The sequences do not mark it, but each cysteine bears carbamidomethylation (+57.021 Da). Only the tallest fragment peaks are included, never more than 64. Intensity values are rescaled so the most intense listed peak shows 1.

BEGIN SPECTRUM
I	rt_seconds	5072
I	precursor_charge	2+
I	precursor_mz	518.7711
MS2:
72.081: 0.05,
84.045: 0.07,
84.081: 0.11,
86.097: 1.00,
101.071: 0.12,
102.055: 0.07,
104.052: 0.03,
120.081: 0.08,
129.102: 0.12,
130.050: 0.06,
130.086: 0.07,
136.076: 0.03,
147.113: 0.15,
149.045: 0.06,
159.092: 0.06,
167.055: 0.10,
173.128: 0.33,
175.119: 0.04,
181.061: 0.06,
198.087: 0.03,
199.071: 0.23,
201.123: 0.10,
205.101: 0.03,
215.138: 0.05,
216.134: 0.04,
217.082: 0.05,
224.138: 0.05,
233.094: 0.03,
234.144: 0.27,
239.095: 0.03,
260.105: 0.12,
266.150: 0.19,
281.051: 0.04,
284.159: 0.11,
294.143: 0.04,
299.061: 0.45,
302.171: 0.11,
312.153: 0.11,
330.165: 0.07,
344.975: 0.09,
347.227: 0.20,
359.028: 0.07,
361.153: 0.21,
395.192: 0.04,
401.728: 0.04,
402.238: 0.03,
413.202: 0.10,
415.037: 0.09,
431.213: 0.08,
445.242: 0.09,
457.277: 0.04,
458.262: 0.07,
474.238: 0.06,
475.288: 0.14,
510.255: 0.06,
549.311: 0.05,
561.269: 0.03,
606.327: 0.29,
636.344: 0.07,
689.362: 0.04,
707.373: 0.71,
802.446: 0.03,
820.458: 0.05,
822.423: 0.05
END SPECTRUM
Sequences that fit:
#1 (+42.01)-SSLTMQISK (almost certain, 99%)
Mods: acetylation on the N-terminus | Formula: C43H77N11O16S | Matched intensity: 74% | Bond coverage: 8 of 8 | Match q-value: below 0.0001 | Taxon: Bacillus atrophaeus
Explained peaks: Q-NH3 immonium 84.05 | K-NH3 immonium 84.08 | L/I immonium 86.10 | Q immonium 101.07 | a1+ 102.06 | M immonium 104.05 | y1-H2O+ 129.10 | b1+ 130.05 | y1-NH3+ 130.09 | y1+ 147.11 | internal-SL-CO 173.13 | b2-H2O+ 199.07 | internal-SL 201.12 | internal-TM-CO 205.10 | internal-LT 215.14 | y2-H2O+ 216.13 | b2+ 217.08 | internal-TM 233.09 | y2+ 234.14 | internal-MQ 260.11 | a3+ 302.17 | b3-H2O+ 312.15 | b3+ 330.17 | y3+ 347.23 | internal-TMQ 361.15 | y7-H2O++ 401.73 | b4-H2O+ 413.20 | b4+ 431.21 | y8-H2O++ 445.24 | y4-H2O+ 457.28 | y4-NH3+ 458.26 | internal-LTMQ 474.24 | y4+ 475.29 | parent-NH3++ 510.26 | y5+ 606.33 | y6-H2O+ 689.36 | y6+ 707.37 | y7-H2O+ 802.45 | y7+ 820.46

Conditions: Origin (species): Bacillus atrophaeus ATCC 9372. Experimental condition: strain: ATCC 9372; material: spores; extract: SDS-PAGE single band, trypsin digest. Cleavage enzyme: trypsin. Instrument | Q Exactive HF.